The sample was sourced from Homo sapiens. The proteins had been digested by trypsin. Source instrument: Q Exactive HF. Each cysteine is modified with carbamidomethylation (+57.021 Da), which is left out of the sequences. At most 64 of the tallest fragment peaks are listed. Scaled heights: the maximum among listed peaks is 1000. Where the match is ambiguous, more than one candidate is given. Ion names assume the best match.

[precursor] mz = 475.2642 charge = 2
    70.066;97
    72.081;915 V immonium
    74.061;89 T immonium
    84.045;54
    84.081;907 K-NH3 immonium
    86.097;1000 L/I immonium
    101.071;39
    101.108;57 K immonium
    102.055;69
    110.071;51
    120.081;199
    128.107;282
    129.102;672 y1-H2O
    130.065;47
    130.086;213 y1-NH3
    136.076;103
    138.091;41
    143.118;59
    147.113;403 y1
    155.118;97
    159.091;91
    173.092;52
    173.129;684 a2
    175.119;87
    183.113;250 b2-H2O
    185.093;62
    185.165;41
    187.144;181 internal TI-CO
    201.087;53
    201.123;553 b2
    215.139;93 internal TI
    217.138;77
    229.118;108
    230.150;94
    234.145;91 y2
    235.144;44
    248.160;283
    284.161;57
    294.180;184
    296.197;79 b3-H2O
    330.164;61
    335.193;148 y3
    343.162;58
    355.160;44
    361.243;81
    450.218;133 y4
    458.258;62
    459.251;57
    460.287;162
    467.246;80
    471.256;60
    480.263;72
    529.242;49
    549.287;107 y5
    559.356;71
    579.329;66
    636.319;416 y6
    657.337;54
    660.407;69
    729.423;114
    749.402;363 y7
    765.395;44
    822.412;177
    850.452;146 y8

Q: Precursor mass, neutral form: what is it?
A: Neutral mass = 2 × (m/z − 1.00728) = 948.514 Da.

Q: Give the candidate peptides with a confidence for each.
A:
1. VTISVDTSK 99%

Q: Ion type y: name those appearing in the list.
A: y1, y2, y3, y4, y5, y6, y7 and y8.

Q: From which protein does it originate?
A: Immunoglobulin heavy variable 4-31 (IGHV4-31, P0DP07), residues 88 to 96 (other genes whose proteins hold it: 6).